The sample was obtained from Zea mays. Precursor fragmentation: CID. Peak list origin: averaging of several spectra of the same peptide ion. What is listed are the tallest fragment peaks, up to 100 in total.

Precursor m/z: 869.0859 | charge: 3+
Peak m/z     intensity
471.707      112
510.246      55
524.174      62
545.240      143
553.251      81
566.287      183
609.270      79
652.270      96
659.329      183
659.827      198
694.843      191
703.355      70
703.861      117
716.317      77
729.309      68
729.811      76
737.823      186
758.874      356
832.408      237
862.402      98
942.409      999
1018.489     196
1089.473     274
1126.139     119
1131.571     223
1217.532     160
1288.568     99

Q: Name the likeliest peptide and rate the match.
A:
* TFDC[Carbamidomethyl]KPLGVIWAQFPEYYNEK | very strong, 99%

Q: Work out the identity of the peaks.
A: 553.251: y4, 716.317: y5, 942.409: y7, 471.707: y7^2+, 1089.473: y8, 545.240: y8^2+, 1217.532: y9, 609.270: y9^2+, 1288.568: y10, 737.823: y11^2+, 524.174: b4, 652.270: b5, 862.402: b7, 1018.489: b9, 1131.571: b10, 566.287: b10^2+, 659.329: b11^2+, 694.843: b12^2+, 758.874: b13^2+, 832.408: b14^2+, 729.309: y11-17^2+, 659.827: b11^2+ isotope, 729.811: y11-17^2+ isotope

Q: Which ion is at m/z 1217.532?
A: m/z 1217.532 is labelled y9, which refers to the last 9 residues (QFPEYYNEK), charge 1+.